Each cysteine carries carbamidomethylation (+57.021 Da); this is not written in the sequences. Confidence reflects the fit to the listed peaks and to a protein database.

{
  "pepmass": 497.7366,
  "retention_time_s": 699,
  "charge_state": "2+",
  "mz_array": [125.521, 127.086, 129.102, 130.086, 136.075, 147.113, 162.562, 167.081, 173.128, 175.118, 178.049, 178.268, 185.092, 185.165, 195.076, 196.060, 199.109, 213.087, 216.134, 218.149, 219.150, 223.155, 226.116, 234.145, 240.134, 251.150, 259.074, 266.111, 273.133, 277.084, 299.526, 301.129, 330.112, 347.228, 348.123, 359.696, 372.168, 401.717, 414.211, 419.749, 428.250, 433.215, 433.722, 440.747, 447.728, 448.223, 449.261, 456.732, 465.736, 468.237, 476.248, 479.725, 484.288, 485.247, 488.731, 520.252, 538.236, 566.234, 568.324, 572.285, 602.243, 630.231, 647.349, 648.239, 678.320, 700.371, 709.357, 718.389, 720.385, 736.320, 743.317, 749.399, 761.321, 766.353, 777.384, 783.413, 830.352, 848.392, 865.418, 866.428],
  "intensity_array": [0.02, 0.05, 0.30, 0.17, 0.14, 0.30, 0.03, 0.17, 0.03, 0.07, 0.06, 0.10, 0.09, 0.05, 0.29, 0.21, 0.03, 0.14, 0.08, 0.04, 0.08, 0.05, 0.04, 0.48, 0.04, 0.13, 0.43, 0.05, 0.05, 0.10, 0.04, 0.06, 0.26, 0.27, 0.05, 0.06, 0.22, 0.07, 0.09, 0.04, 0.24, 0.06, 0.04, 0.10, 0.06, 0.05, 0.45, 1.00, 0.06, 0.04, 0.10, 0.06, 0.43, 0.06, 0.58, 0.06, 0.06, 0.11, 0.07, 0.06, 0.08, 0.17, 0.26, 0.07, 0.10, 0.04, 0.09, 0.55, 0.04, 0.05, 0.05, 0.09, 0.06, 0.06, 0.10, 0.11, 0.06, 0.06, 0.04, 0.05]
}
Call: EM(+15.99)AYHLSK [near certain, 99%]
Formula: C43H67N11O14S; Matched intensity: 55%; Backbone bonds with an ion: 7 of 7; Protein: 11-beta-hydroxysteroid dehydrogenase 1 (Hsd11b1, P50172); Protein's organism: Mus musculus
What each peak is:
* 488.731 = precursor-H2O^2
* 718.389 = y6
* 234.145 = y2
* 259.074 = b2-H2O
* 484.288 = y4
* 129.102 = y1-H2O
* 147.113 = y1
* 347.228 = y3
* 330.112 = b3-H2O
* 647.349 = y5
* 372.168 = b6-H2O^2
* 130.086 = y1-NH3
* 630.231 = b5-H2O
* 213.087 = b2-CH4SO
* 136.075 = Imm-Y
* 251.150 = int HL
* 277.084 = b2
* 414.211 = int YHL
* 216.134 = y2-H2O
* 648.239 = b5
* 848.392 = y7-NH3
* 465.736 = precursor-CH4SO^2
* 433.215 = y7^2
* 761.321 = b6
* 485.247 = int AYHL
* 359.696 = y6^2
* 301.129 = int YH
* 830.352 = b7-H2O
* 223.155 = int HL-CO
* 743.317 = b6-H2O
* 273.133 = int YH-CO
* 348.123 = b3
* 865.418 = y7
* 700.371 = y6-H2O

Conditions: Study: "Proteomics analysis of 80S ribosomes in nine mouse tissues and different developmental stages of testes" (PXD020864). Biological source: Mus musculus. The study profiles the protein composition of 80S monosomes purified from nine adult mouse tissues to look for tissue-specific ribosome heterogeneity. It also profiles testes at 1, 2, 3 and 4 weeks after birth to follow ribosome composition during testis development. The sample: material: liver; time: adult; extract: 80S ribosome (monosome) proteins. The sample was digested using trypsin. Instrument used: Orbitrap Fusion Lumos. Fragmentation used: HCD.